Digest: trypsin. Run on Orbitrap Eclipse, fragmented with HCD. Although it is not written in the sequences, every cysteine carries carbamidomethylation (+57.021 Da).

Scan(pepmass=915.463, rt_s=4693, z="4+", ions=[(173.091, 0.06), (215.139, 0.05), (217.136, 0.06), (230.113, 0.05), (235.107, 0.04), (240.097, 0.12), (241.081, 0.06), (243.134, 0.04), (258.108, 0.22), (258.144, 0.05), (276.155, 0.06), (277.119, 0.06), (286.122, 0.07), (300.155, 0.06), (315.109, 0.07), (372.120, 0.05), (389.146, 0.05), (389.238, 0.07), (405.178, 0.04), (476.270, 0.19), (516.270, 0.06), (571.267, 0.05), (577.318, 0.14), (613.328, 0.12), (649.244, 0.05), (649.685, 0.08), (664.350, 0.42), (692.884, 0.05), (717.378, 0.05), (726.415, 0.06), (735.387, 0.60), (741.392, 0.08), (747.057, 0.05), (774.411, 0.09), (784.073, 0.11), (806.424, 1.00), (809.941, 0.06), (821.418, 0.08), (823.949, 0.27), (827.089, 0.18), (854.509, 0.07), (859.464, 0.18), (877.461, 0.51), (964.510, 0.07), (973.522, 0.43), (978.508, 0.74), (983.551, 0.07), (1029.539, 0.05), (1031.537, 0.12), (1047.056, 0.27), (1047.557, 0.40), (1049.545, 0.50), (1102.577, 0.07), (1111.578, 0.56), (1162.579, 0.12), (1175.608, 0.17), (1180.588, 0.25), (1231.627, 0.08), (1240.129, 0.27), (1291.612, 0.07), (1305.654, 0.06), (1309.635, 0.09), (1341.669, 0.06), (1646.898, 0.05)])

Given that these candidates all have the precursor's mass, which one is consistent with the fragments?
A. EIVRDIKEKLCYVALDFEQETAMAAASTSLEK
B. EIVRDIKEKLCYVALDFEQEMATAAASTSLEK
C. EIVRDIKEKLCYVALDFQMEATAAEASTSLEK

EIVRDIKEKLCYVALDFEQEMATAAASTSLEK, labeled B.

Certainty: 99%
Annotation:
- internal AT, 173.091
- a(2)+, 215.139
- internal AAS, 230.113
- internal EQ-H2O, 240.097
- b(2)+, 243.134
- internal EQ, 258.108
- y(2)-H2O+, 258.144
- y(2)+, 276.155
- internal FE, 277.119
- internal ALD, 300.155
- internal QEM, 389.146
- y(3)+, 389.238
- internal FEQ, 405.178
- y(4)+, 476.270
- y(11)-H2O++, 516.270
- y(5)+, 577.318
- b(5)+, 613.328
- y(6)+, 664.350
- b(11)++, 692.884
- y(7)-H2O+, 717.378
- b(6)+, 726.415
- y(7)+, 735.387
- b(18)+++, 741.392
- b(12)++, 774.411
- b(19)+++, 784.073
- y(8)+, 806.424
- b(13)++, 823.949
- b(20)+++, 827.089
- b(7)+, 854.509
- b(14)++, 859.464
- y(9)+, 877.461
- b(16)-H2O++, 964.510
- b(16)++, 973.522
- y(10)+, 978.508
- b(8)+, 983.551
- y(11)-H2O+, 1031.537
- b(17)++, 1047.056
- b(17)++ isotope, 1047.557
- y(11)+, 1049.545
- b(18)-H2O++, 1102.577
- b(18)++, 1111.578
- y(12)-H2O+, 1162.579
- b(19)++, 1175.608
- y(12)+, 1180.588
- b(20)++, 1240.129
- y(13)-H2O+, 1291.612
- b(21)++, 1305.654
- y(13)+, 1309.635
- b(13)+, 1646.898